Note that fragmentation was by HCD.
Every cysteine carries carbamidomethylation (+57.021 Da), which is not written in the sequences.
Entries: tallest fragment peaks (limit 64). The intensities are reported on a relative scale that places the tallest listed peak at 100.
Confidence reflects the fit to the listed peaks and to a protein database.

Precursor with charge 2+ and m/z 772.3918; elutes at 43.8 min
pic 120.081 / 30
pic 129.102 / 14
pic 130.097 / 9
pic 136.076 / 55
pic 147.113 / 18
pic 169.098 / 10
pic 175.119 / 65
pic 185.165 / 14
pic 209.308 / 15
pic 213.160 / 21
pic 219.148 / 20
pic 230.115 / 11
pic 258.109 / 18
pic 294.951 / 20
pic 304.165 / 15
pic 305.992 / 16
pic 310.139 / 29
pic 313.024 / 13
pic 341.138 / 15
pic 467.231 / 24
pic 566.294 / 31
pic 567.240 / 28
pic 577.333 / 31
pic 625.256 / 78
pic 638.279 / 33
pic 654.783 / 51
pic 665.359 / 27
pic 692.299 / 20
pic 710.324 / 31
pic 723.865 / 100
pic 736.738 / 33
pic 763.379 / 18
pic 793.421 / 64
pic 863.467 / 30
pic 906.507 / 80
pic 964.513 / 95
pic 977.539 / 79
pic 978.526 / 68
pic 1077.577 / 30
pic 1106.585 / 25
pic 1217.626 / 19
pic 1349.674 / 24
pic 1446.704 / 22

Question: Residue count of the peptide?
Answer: Number of residues: 13.

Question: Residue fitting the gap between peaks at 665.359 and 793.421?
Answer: The separation is 128.062, consistent with glutamine (Q) at residue mass 128.059.

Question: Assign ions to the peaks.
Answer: 723.87 y(12)++ | 906.51 y(7) | 977.54 y(8) | 175.12 y(1) | 793.42 y(6) | 136.08 immonium Y | 638.28 b(6) | 566.29 y(4) | 310.14 b(3) | 567.24 b(5) | 665.36 y(5) | 1106.59 y(9) | 467.23 y(3) | 1349.67 y(11) | 1446.70 y(12) | 1217.63 y(10)-NH3 | 763.38 precursor-H2O++ | 258.11 internal-QE | 304.17 y(2) | 230.12 internal-QE-CO

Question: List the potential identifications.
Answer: PPDQEALQVVYER (secure)